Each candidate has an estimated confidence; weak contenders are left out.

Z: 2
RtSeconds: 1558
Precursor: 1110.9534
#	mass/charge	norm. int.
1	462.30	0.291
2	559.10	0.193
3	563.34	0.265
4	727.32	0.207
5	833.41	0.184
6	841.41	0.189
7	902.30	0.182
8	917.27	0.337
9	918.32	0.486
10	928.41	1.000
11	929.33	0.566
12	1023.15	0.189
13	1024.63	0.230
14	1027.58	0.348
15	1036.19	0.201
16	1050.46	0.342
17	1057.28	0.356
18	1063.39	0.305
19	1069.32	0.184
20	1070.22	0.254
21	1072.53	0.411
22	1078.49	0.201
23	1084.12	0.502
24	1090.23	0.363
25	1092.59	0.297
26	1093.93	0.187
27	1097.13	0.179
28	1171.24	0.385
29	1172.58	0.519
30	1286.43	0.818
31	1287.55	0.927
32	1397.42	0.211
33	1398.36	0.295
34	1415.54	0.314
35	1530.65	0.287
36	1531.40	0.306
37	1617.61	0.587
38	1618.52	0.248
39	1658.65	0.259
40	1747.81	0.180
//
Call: ITEMESDEN[Deamidated]GSVSDYTEEGK
Estimated probability: 0.98
Modifications: deamidation on N9 | Chemical formula: C89H137N21O43S | Calculated monoisotopic mass: 2219.8900 Da | Bonds covered: 10 of 19 | Observed mass: 2219.892 Da
What each peak is: 462.30 = y4 | 563.34 = y5 | 841.41 = y7 | 928.41 = y8 | 929.33 = y8 isotope | 1027.58 = y9 | 1050.46 = b9 | 1286.43 = y12 | 1415.54 = y13 | 1530.65 = y14 | 1617.61 = y15 | 1618.52 = y15 isotope | 1658.65 = b15

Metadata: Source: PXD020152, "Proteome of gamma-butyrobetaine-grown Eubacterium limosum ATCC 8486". Species sampled: Eubacterium limosum. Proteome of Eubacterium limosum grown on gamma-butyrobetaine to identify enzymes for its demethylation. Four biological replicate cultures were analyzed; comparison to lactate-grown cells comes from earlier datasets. Sample details: strain: ATCC 8486; genome: CP019962.1; material: cells; treatment: gamma-butyrobetaine as growth substrate; dose: 50 mM; medium: defined anaerobic low salt medium. The digesting enzyme was trypsin. Recorded on Orbitrap Fusion. Expect fragment mass errors of up to 0.5 m/z.